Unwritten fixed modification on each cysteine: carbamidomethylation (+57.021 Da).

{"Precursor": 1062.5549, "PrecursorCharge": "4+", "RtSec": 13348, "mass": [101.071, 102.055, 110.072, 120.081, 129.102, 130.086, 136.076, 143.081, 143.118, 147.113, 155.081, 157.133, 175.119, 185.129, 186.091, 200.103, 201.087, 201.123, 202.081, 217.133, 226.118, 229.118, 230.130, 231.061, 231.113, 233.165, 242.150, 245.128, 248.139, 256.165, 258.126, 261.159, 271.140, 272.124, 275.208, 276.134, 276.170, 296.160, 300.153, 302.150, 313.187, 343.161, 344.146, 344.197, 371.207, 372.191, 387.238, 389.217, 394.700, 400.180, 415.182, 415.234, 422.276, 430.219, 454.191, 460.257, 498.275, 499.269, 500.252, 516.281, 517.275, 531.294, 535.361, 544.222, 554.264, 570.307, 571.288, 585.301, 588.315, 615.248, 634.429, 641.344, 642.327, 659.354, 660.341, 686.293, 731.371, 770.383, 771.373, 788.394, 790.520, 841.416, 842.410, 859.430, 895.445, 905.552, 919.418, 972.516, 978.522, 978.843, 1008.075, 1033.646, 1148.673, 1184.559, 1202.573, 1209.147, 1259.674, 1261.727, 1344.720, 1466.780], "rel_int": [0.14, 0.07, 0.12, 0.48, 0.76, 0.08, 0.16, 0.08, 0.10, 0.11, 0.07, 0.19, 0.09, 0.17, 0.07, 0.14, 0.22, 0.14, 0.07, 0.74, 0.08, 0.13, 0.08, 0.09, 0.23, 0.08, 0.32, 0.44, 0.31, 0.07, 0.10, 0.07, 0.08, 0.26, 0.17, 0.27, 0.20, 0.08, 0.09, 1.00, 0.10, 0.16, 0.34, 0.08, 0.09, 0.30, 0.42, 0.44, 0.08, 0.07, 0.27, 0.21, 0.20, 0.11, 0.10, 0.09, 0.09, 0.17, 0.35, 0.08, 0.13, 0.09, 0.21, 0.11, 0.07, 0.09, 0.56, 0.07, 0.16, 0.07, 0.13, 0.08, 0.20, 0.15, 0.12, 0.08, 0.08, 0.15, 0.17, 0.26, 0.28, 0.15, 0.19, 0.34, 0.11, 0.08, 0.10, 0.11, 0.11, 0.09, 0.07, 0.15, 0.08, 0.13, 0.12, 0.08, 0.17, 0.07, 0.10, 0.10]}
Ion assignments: 147.11 [y1], 275.21 [y2], 422.28 [y3], 535.36 [y4], 634.43 [y5], 790.52 [y7], 905.55 [y8], 1033.65 [y9], 1148.67 [y10], 1209.15 [y21^2+], 1259.67 [y22^2+], 1344.72 [y24^2+], 1466.78 [y26^2+], 276.13 [b2], 389.22 [b3], 517.28 [b4], 588.32 [b5], 659.35 [b6], 788.39 [b7], 859.43 [b8], 972.52 [b9], 1202.57 [b11], 129.10 [y1-H2O], 130.09 [y1-NH3], 258.13 [b2-H2O], 371.21 [b3-H2O], 372.19 [b3-NH3], 499.27 [b4-H2O], 500.25 [b4-NH3], 570.31 [b5-H2O], 571.29 [b5-NH3], 641.34 [b6-H2O], 642.33 [b6-NH3], 770.38 [b7-H2O], 771.37 [b7-NH3], 841.42 [b8-H2O], 842.41 [b8-NH3], 1184.56 [b11-H2O], 101.07 [a1], 248.14 [a2], 143.08 [int AA], 157.13 [int AI-CO], 185.13 [int AI], 200.10 [int QA], 201.09 [int AE], 201.12 [int ID-CO], 202.08 [int SN], 217.13 [int PF-CO], 229.12 [int ID], 231.06 [int DD], 233.17 [int FL-CO], 242.15 [int LQ], 245.13 [int PF], 256.17 [int GVV], 261.16 [int FL], 271.14 [int QAA], 272.12 [int AAE], 276.17 [int FK], 302.15 [int PFG], 313.19 [int LQA], 343.16 [int AAEA], 344.15 [int IDD], 400.18 [int QAAE], 415.18 [int AIDD], 415.23 [int IPFG], 460.26 [int FLQA], 516.28 [int PFGIT], 102.06 [imm E], 120.08 [imm F], 136.08 [imm Y]
Best candidate: QFLQAAEAIDDIPFGITSNSDVFSKYQLDKDGVVLFKK, 0.99
Modified residues: none | Bond coverage: 22 of 37 | Source protein: Protein disulfide-isomerase (P4HB, P07237) | Measured neutral mass: 4246.190 Da

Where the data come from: The sample was obtained from Homo sapiens. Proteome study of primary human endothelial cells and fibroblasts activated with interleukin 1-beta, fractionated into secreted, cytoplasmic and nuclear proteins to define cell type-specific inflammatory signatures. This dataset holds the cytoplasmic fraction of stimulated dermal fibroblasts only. Conditions of this sample: material: primary fibroblasts; treatment: interleukin 1-beta; extract: cytoplasmic fraction; method: Q Exactive, data-dependent, label-free. The enzyme used for digestion was trypsin. Peptides were fragmented with HCD.